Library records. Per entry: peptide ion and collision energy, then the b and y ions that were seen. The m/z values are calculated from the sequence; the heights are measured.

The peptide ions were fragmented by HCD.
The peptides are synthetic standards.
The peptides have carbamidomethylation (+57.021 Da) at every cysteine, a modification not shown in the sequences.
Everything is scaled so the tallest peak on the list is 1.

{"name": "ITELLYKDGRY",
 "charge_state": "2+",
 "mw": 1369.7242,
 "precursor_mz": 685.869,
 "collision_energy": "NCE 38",
 "peaks": {"182.081": [0.050, "y1"], "215.139": [0.350, "b2"], "319.666": [0.030, "y5++"], "338.182": [0.010, "y2"], "344.182": [0.600, "b3"], "395.204": [1.000, "y3"], "401.198": [0.070, "y6++"], "457.266": [0.180, "b4"], "457.740": [0.060, "y7++"], "488.771": [0.010, "b8++"], "510.231": [0.310, "y4"], "514.282": [0.090, "y8++"], "578.803": [0.030, "y9++"], "629.327": [0.090, "y10++"], "638.326": [0.640, "y5"], "733.413": [0.030, "b6"], "801.389": [0.880, "y6"], "914.473": [0.580, "y7"], "976.535": [0.010, "b8"], "1027.557": [0.270, "y8"], "1156.600": [0.220, "y9"], "1257.647": [0.130, "y10"]}}

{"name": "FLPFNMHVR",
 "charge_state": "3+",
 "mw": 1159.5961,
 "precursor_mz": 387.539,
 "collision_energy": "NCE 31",
 "peaks": {"175.119": [0.230, "y1"], "206.127": [0.010, "y3++"], "261.160": [0.080, "b2"], "271.647": [0.010, "y4++"], "274.187": [0.150, "y2"], "328.668": [0.080, "y5++"], "402.203": [0.160, "y6++"], "411.246": [0.270, "y3"], "450.729": [0.230, "y7++"], "542.287": [0.280, "y4"], "656.330": [1.000, "y5"], "803.398": [0.880, "y6"], "900.451": [0.010, "y7"]}}

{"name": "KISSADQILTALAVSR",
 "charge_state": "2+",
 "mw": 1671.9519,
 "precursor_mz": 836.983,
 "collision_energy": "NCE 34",
 "peaks": {"175.119": [0.195, "y1"], "242.186": [0.182, "b2"], "262.151": [0.130, "y2"], "329.218": [0.117, "b3"], "361.219": [0.104, "y3"], "422.232": [0.052, "b8++"], "432.257": [0.195, "y4"], "487.287": [0.065, "b5"], "545.341": [0.156, "y5"], "602.314": [0.234, "b6"], "616.378": [0.260, "y6"], "717.425": [0.481, "y7"], "730.373": [0.078, "b7"], "830.509": [0.883, "y8"], "843.457": [0.091, "b8"], "943.594": [0.429, "y9"], "956.541": [0.039, "b9"], "1071.652": [0.519, "y10"], "1128.626": [0.026, "b11"], "1186.679": [0.442, "y11"], "1241.710": [0.013, "b12"], "1257.716": [0.234, "y12"], "1344.748": [0.286, "y13"], "1431.780": [1.000, "y14"], "1544.864": [0.169, "y15"]}}